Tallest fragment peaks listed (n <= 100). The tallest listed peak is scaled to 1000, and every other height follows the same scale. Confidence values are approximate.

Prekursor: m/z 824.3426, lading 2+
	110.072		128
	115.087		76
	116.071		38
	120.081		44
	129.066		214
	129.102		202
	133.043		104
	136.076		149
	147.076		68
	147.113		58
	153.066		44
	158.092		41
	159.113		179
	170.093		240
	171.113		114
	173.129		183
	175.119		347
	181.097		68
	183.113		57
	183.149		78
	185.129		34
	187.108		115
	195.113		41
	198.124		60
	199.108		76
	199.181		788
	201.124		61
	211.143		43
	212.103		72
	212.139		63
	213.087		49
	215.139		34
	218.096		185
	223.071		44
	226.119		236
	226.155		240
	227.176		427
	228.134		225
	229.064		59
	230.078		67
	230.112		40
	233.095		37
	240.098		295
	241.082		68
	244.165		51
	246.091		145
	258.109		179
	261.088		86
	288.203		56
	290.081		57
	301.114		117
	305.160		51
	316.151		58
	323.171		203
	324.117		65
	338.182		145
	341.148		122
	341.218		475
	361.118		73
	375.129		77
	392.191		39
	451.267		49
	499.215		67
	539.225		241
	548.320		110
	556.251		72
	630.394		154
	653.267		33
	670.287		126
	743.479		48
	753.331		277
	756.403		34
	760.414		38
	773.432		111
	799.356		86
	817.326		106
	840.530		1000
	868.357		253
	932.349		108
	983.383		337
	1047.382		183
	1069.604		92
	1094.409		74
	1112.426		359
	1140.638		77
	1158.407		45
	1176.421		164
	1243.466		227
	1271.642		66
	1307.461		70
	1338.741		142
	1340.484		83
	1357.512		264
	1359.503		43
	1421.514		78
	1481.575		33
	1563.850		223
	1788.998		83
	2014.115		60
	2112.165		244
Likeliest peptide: ILNMEDDM(+15.99)NW(+31.99)YR
Est. probability: 0.90
Also possible: none close
Modifications: oxidation on M8 and dioxidation on W10 | Chemical formula: C69H102N18O25S2 | Mass error: +0.1 ppm | Bonds covered: 10 of 11 | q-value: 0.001 | Measured neutral mass: 1646.671 Da | Residues whose order the peaks leave open: none
Peak annotations: y_1 (175.119), y_2 (338.182), y_3 (556.251), y_4 (670.287), y_5 (817.326), y_6 (932.349), y_7 (1047.382), y_8 (1176.421), y_9 (1307.461), y_10 (1421.514), b_2 (227.176), b_3 (341.218), y_1-17 (158.092), y_3-17 (539.225), y_4-17 (653.267), y_5-64 (753.331), y_6-64 (868.357), y_7-64 (983.383), y_8-64 (1112.426), y_8-18 (1158.407), y_9-64 (1243.466), y_10-64 (1357.512), a_2 (199.181), Imm-Y (136.076)

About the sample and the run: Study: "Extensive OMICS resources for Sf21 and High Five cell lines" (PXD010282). The study's record names Spodoptera frugiperda and Trichoplusia ni. Sample details: strain: Sf21; material: cells; extract: tryptic peptides, high pH reversed-phase prefractionated; method: MaxQuant Andromeda peak list, HCD FTMS. Protease used: trypsin. Fragment m/z values are singly charged equivalents where a charge could be assigned, and as recorded otherwise.